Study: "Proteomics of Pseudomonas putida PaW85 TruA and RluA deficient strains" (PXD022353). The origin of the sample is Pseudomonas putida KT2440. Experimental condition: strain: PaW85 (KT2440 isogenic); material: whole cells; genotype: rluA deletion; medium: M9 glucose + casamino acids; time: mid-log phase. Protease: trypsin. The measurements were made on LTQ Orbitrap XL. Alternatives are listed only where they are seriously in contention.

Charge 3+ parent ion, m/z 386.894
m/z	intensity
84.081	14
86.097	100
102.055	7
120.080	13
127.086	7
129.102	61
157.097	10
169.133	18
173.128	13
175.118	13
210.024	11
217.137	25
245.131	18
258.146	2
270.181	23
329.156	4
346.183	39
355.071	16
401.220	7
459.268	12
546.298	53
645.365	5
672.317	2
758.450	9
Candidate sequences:
* GVLMLVSLNGR 50%
* GVLMLVSINGR 50%
The I/L forms fit the peaks equally well.
Peaks accounted for, assuming the first: Imm-L/I = 86.097; a2 = 129.102; b2 = 157.097; y1 = 175.118; int. LM-CO = 217.137; int. LM = 245.131; b3 = 270.181; y3-NH3 = 329.156; y3 = 346.183; b4 = 401.220; y4 = 459.268; y5 = 546.298; y6 = 645.365; y7 = 758.450